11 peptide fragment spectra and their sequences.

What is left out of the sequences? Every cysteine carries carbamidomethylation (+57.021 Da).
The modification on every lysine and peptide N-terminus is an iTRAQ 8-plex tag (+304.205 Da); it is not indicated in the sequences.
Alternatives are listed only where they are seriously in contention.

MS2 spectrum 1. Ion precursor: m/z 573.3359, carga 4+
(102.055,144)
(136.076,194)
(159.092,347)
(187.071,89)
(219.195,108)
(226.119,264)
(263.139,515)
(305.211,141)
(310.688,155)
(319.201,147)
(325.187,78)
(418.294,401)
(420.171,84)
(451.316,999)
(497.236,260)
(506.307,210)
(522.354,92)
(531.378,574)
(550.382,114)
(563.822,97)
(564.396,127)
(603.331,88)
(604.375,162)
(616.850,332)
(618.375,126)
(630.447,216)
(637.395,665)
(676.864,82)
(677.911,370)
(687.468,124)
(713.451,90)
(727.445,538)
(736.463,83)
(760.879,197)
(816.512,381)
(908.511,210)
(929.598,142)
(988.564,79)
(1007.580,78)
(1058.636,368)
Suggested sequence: LLVGEIEPQVGDVWK
Estimated probability: 99%
Chemical formula: C92[13C]14H172N24[15N]2O29
Error: -2.1 ppm
Observed mass: 2289.314 Da
Explained peaks: 451.316 y1, 637.395 y2, 531.378 b2, 418.294 b1, 816.512 b5, 1058.636 b7, 159.092 Imm-W, 616.850 y8++, 226.119 internal-PQ, 497.236 internal-PQVGD, 630.447 b3, 908.511 y5, 310.688 y2-NH3++, 319.201 y2++, 102.055 Imm-E, 929.598 b6, 305.211 cleaved tag, 687.468 b4, 187.071 internal-GE, 736.463 y3, 1007.580 y6, 325.187 internal-PQV

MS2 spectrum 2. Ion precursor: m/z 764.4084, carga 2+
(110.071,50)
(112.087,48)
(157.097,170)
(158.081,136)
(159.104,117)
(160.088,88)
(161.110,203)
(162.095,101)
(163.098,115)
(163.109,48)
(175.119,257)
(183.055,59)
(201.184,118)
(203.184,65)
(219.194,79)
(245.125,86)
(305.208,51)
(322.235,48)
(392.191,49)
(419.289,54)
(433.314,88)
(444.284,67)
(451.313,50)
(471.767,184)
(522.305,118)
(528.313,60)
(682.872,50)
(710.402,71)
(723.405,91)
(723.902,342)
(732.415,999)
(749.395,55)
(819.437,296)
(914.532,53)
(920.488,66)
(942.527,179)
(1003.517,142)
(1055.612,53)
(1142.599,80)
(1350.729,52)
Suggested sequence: RM[Oxidation]TPAEIFSR
Estimated probability: 90%
Chemical formula: C59[13C]7H110N19[15N]O19S
Error: -10.4 ppm
Observed mass: 1526.802 Da
Explained peaks: 732.415 parent-CH4SO++, 819.437 y7, 175.119 y1, 942.527 b6-CH4SO, 1003.517 y9-CH4SO, 522.305 y4, 433.314 a1, 245.125 y2-NH3, 920.488 y8, 1055.612 b7-CH4SO, 392.191 y3-NH3, 112.087 Imm-R-NH3

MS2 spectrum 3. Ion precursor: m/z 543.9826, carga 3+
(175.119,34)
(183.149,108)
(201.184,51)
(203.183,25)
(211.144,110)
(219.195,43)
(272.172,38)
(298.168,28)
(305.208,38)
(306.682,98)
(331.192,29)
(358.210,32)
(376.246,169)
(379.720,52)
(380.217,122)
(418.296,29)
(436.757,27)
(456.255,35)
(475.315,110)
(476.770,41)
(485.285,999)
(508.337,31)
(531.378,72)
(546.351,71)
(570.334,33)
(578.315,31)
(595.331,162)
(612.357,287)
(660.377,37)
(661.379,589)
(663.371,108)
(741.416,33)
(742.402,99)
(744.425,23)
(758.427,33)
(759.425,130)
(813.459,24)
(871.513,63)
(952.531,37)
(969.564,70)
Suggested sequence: AVADPLFPSRPR
Estimated probability: 99%
Chemical formula: C67[13C]7H120N21[15N]O19
Error: -2.8 ppm
Observed mass: 1628.926 Da
Explained peaks: 485.285 y8++, 661.379 b4, 612.357 y5, 376.246 b1, 595.331 y5-NH3, 759.425 y6, 380.217 y6++, 211.144 internal-PL, 475.315 b2, 183.149 internal-PL-CO, 742.402 y6-NH3, 306.682 y5++, 546.351 b3, 969.564 y8, 871.513 b6, 476.770 y8-NH3++, 272.172 y2, 952.531 y8-NH3, 175.119 y1, 741.416 y6-H2O, 758.427 b5, 358.210 internal-PLF, 578.315 y10++, 298.168 y5-NH3++, 436.757 y7++

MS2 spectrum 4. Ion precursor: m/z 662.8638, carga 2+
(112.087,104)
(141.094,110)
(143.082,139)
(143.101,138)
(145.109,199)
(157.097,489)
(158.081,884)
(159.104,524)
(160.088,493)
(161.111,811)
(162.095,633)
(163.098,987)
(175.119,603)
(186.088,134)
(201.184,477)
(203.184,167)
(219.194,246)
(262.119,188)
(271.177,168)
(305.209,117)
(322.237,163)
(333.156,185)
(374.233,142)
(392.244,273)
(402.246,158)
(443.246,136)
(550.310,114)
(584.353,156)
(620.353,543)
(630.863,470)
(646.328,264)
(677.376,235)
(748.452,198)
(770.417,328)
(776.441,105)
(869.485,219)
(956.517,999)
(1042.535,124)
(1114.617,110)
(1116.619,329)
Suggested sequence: SVGEVM[Oxidation]GIGR
Estimated probability: 90%
Chemical formula: C48[13C]7H97N16[15N]O18S
Error: +0.5 ppm
Observed mass: 1323.713 Da
Explained peaks: 175.119 y1, 630.863 parent-CH4SO++, 770.417 y8-CH4SO, 392.244 b1, 677.376 b4, 869.485 y9-CH4SO, 748.452 a5, 402.246 y4, 584.353 y6-CH4SO, 776.441 b5, 112.087 Imm-R-NH3

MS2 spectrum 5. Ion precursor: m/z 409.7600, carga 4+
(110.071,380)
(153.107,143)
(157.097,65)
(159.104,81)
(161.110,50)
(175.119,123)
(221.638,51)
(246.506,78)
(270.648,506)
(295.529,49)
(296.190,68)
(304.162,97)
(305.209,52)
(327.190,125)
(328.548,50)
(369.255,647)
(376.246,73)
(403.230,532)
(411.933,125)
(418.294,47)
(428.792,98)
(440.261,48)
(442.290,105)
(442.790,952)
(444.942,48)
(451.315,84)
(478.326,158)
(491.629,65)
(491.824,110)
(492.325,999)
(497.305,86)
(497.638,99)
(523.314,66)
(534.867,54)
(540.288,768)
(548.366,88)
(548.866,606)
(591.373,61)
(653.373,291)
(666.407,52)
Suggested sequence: KFVIHVER
Estimated probability: 99%
Chemical formula: C62[13C]14H126N20[15N]2O17
Error: +1.7 ppm
Observed mass: 1635.011 Da
Explained peaks: 492.325 b3++, 442.790 b2++, 540.288 y4, 369.255 b1++, 548.866 b4++, 403.230 y3, 270.648 y4++, 110.071 Imm-H, 653.373 y5, 411.933 b5+++, 327.190 y5++, 175.119 y1, 304.162 y2

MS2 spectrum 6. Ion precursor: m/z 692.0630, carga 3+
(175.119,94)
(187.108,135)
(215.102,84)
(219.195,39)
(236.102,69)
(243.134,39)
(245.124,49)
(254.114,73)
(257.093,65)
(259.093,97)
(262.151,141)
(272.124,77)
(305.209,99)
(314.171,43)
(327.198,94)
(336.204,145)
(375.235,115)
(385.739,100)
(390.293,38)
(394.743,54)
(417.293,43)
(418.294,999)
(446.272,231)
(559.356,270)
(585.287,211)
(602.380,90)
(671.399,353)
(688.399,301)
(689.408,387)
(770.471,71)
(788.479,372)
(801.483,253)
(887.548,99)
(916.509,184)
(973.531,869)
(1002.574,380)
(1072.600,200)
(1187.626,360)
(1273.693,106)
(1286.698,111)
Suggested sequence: LPSSVVDVGDLEIAISR
Estimated probability: 99%
Chemical formula: C84[13C]7H156N23[15N]O30
Error: +2.3 ppm
Observed mass: 2073.167 Da
Explained peaks: 418.294 b1, 973.531 y9, 689.408 b4, 1002.574 b7, 788.479 b5, 1187.626 y11, 671.399 b4-H2O, 688.399 y6, 559.356 y5, 801.483 y7, 446.272 y4, 585.287 internal-PSSVVD, 1072.600 y10, 916.509 y8, 262.151 y2, 187.108 internal-SV, 375.235 y3, 1286.698 y12, 1273.693 b10, 887.548 b6, 175.119 y1, 602.380 b3, 215.102 internal-VD, 272.124 internal-PSS, 254.114 internal-PSS-H2O, 770.471 b5-H2O, 245.124 y2-NH3, 314.171 internal-VVD, 243.134 internal-LE

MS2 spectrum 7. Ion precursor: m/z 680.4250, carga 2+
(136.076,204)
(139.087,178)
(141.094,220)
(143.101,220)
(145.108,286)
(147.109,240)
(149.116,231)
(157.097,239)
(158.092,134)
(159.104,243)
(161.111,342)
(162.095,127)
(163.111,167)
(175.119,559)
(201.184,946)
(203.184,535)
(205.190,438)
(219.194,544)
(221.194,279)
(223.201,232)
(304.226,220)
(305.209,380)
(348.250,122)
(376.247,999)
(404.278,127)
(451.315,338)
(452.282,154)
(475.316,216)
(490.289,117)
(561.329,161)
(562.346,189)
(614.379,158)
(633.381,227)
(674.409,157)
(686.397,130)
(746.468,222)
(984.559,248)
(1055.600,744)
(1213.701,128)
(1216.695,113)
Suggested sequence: AVSALYK
Estimated probability: 99%
Chemical formula: C49[13C]14H106N14[15N]2O16
Error: -2.1 ppm
Observed mass: 1358.835 Da
Explained peaks: 376.247 b1, 305.209 cleaved tag, 451.315 y1, 633.381 b4, 746.468 b5, 475.316 b2, 136.076 Imm-Y, 562.346 b3, 614.379 y2, 348.250 a1

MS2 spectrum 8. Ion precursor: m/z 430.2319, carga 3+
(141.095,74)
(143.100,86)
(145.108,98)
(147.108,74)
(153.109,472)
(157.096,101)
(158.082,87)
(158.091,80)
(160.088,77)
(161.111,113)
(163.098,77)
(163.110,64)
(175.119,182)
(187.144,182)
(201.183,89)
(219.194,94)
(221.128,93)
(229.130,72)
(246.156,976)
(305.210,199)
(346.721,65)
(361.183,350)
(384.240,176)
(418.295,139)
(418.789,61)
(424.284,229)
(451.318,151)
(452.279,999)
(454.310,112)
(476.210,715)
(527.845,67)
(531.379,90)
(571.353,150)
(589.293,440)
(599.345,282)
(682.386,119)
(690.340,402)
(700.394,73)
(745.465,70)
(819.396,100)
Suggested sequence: FFTIDDAR
Estimated probability: 99%
Chemical formula: C52[13C]7H89N14[15N]O17
Error: -2.1 ppm
Observed mass: 1287.674 Da
Explained peaks: 452.279 b1, 246.156 y2, 476.210 y4, 589.293 y5, 690.340 y6, 361.183 y3, 599.345 b2, 424.284 a1, 305.210 cleaved tag, 175.119 y1, 571.353 a2, 682.386 b3-H2O, 819.396 y7-H2O, 158.091 y1-NH3, 700.394 b3, 229.130 y2-NH3

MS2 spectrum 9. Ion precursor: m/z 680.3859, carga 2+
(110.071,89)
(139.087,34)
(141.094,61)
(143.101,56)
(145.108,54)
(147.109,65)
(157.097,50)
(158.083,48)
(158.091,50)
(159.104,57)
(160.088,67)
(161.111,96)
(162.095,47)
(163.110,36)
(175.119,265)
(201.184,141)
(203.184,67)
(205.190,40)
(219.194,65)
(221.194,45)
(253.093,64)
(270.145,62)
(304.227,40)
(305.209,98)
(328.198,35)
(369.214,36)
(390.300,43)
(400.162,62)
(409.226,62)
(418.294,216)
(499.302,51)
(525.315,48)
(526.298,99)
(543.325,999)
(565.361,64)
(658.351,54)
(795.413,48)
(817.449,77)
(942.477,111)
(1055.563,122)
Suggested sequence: IFHDPTAVR
Estimated probability: 99%
Chemical formula: C55[13C]7H98N17[15N]O16
Error: -3.0 ppm
Observed mass: 1358.757 Da
Explained peaks: 543.325 y5, 175.119 y1, 418.294 b1, 942.477 y8, 526.298 y5-NH3, 110.071 Imm-H, 817.449 b4, 565.361 b2, 253.093 internal-HD, 409.226 b4++, 400.162 internal-FHD, 270.145 internal-PTA, 658.351 y6, 158.091 y1-NH3, 525.315 y5-H2O, 795.413 y7, 390.300 a1, 369.214 internal-PTAV, 328.198 y3-NH3

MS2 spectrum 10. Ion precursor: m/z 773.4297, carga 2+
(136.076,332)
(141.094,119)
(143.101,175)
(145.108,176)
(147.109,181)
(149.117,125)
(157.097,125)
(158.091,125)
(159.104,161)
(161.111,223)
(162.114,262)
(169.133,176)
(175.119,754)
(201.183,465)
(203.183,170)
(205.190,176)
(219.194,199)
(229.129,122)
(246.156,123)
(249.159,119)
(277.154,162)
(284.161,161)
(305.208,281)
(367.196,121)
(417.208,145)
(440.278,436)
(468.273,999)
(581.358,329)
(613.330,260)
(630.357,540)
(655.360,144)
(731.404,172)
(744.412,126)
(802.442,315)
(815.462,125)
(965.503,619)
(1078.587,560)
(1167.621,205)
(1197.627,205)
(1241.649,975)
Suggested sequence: YIYATPVSTAR
Estimated probability: 99%
Chemical formula: C64[13C]7H112N17[15N]O20
Error: -3.7 ppm
Observed mass: 1544.845 Da
Explained peaks: 468.273 b1, 175.119 y1, 965.503 y9, 1078.587 y10, 630.357 y6, 440.278 a1, 136.076 Imm-Y, 581.358 b2, 802.442 y8, 613.330 y6-NH3, 731.404 y7, 277.154 internal-IY, 284.161 internal-PVS, 417.208 y4-NH3, 815.462 b4, 158.091 y1-NH3, 246.156 y2, 229.129 y2-NH3, 249.159 internal-IY-CO

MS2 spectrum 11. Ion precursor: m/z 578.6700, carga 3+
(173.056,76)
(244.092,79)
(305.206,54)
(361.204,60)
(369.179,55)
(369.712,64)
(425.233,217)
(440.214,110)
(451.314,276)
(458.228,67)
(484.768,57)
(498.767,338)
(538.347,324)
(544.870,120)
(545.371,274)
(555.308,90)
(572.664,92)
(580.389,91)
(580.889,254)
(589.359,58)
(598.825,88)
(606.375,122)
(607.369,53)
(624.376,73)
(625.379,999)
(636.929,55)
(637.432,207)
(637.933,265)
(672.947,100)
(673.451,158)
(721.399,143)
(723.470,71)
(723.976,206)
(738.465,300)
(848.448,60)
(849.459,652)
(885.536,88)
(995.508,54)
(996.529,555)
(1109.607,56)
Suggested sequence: STLDQFLSSK
Estimated probability: 99%
Chemical formula: C63[13C]14H128N18[15N]2O24
Error: +3.5 ppm
Observed mass: 1732.988 Da
Explained peaks: 625.379 y3, 849.459 b5, 996.529 b6, 538.347 y2, 738.465 y4, 451.314 y1, 721.399 b4, 606.375 b3, 572.664 parent-H2O+++, 885.536 y5, 244.092 internal-DQ, 1109.607 b7, 607.369 y3-H2O

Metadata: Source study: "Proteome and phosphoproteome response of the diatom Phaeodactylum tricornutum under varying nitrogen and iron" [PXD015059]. In terms of species, the sample is from Phaeodactylum tricornutum. Protease: trypsin. These spectra were measured on LTQ Orbitrap Velos.